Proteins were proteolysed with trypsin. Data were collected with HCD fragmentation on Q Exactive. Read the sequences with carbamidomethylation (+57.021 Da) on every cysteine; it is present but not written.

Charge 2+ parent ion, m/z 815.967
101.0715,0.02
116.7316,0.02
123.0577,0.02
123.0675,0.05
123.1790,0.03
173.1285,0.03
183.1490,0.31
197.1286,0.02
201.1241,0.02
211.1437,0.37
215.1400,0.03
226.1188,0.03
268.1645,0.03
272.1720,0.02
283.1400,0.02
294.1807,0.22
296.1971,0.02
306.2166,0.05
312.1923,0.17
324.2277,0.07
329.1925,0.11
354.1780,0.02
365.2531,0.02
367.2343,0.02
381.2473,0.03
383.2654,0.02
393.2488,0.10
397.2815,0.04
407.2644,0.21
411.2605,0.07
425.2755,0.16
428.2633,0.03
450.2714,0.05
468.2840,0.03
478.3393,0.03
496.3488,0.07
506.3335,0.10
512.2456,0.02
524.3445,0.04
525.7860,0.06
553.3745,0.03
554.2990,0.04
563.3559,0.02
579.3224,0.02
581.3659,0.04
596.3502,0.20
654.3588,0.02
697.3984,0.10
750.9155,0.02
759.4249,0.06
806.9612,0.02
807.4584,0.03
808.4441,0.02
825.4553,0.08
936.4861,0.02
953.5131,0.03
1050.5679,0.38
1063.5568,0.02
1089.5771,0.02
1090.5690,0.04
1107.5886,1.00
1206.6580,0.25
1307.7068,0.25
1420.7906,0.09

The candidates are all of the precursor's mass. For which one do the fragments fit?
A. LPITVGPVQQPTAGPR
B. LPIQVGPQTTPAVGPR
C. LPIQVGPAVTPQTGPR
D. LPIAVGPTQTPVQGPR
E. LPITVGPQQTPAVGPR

E = LPITVGPQQTPAVGPR. b and y ions matched in the spectrum: 17 for A, 11 for B, 8 for C, 8 for D and 21 for E.

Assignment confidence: 0.99
Peak annotations: 1107.5886: y11, 1050.5679: y10, 211.1437: b2, 183.1490: a2, 1206.6580: y12, 1307.7068: y13, 294.1807: int. PIT-H2O, 407.2644: b4-H2O, 596.3502: y6, 312.1923: int. PIT, 425.2755: b4, 329.1925: y3, 506.3335: b5-H2O, 697.3984: y7, 1420.7906: y14, 825.4553: y8, 496.3488: a5, 324.2277: b3, 411.2605: int. PITV, 525.7860: y10(2+), 759.4249: y15(2+), 306.2166: b3-H2O, 581.3659: b6, 554.2990: y11(2+), 397.2815: a4, 1090.5690: y11-NH3, 524.3445: b5, 268.1645: int. PAV, 953.5131: y9, 173.1285: int. TV-CO, 468.2840: int. PITVG, 807.4584: p-NH3(2+), 553.3745: a6, 215.1400: int. IT, 226.1188: int. PQ, 428.2633: y4, 101.0715: imm. Q, 806.9612: p-H2O(2+), 936.4861: y9-NH3, 579.3224: y6-NH3, 750.9155: y15-NH3(2+), 654.3588: y13(2+), 272.1720: y2, 354.1780: int. PQQ, 1089.5771: y11-H2O, 563.3559: b6-H2O, 201.1241: int. TV, 283.1400: int. GPQ, 197.1286: int. IT-H2O